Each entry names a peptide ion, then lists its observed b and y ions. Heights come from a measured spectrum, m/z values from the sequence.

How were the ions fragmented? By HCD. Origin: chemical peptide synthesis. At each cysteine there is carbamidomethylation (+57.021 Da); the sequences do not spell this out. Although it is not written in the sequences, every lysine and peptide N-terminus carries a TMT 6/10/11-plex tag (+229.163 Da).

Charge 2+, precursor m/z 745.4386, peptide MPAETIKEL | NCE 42
361.211 100 b1
458.263 6 b2
529.301 10 b3
615.370 5 b7²⁺
618.402 43 y3
658.343 20 b4
679.891 4 b8²⁺
759.391 21 b5
832.534 17 y5
872.475 7 b6
961.577 10 y6
1032.614 7 y7
1129.667 31 y8

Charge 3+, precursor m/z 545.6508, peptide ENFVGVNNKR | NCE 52
175.119 54 y1
266.692 3 y2²⁺
323.714 2 y3²⁺
359.213 55 b1
458.780 1 y6²⁺
473.256 100 b2
532.377 1 y2
620.324 46 b3
646.420 1 y3
719.393 12 b4
760.463 5 y4
776.414 17 b5
875.482 1 b6
916.553 6 y6
989.525 1 b7
1015.621 3 y7
1103.568 1 b8

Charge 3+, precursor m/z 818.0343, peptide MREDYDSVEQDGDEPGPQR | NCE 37
175.119 23 y1
259.160 2 b2²⁺
277.656 6 y5²⁺
323.681 3 b3²⁺
361.211 3 b1
381.194 62 b4²⁺
400.230 7 y3
457.252 11 y4
462.726 4 b5²⁺
517.312 3 b2
520.239 99 b6²⁺
554.305 100 y5
563.755 51 b7²⁺
613.290 17 b8²⁺
663.800 7 y12²⁺
677.811 33 b9²⁺
683.347 50 y6
707.316 2 y13²⁺
741.840 11 b10²⁺
761.381 10 b4
798.374 6 y7
799.354 25 b11²⁺
827.864 5 b12²⁺
855.396 43 y8
885.378 31 b13²⁺
949.899 10 b14²⁺
970.422 27 y9
1039.472 23 b6
1098.481 14 y10
1126.504 18 b7
1225.572 6 b8
1227.524 17 y11
1326.592 8 y12
1354.615 8 b9
1413.624 11 y13
1691.714 3 y15

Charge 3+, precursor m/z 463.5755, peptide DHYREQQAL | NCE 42
132.102 61 y1
203.139 16 y2
241.632 21 b2²⁺
323.163 5 b3²⁺
345.197 95 b1
401.214 45 b4²⁺
465.735 70 b5²⁺
482.256 62 b2
529.764 100 b6²⁺
593.794 27 b7²⁺
645.319 16 b3
930.463 4 b5

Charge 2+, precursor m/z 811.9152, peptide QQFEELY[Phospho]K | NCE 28
358.229 100 b1
376.276 47 y1
486.287 59 b2
619.305 28 y2
633.356 46 b3
732.389 46 y3
762.398 73 b4
861.432 24 y4
891.441 43 b5
990.475 26 y5
1004.525 21 b6
1137.543 45 y6
1247.555 30 b7
1265.602 13 y7

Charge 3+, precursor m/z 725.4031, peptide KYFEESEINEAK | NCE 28
294.218 8 b1²⁺
375.749 9 b2²⁺
376.276 31 y1
447.313 45 y2
449.284 14 b3²⁺
513.805 30 b4²⁺
576.355 26 y3
578.326 46 b5²⁺
587.428 9 b1
621.842 41 b6²⁺
686.363 100 b7²⁺
690.398 58 y4
742.906 24 b8²⁺
750.491 5 b2
799.927 19 b9²⁺
803.482 23 y5
864.448 13 b10²⁺
897.560 5 b3
899.967 3 b11²⁺
932.525 7 y6
1019.557 11 y7
1026.602 7 b4
1148.600 7 y8
1155.645 9 b5
1242.677 6 b6
1277.642 3 y9
1371.720 16 b7
1424.711 3 y10
1484.804 4 b8
1587.774 3 y11
1598.847 3 b9
1727.889 2 b10

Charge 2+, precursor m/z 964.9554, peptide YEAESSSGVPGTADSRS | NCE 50
262.151 100 y2
349.183 92 y3
393.234 50 b1
464.210 4 y4
522.276 70 b2
593.313 30 b3
722.356 27 b4
790.369 5 y8
809.388 12 b5
896.420 7 b6
946.459 2 y10
983.452 6 b7
1040.473 5 b8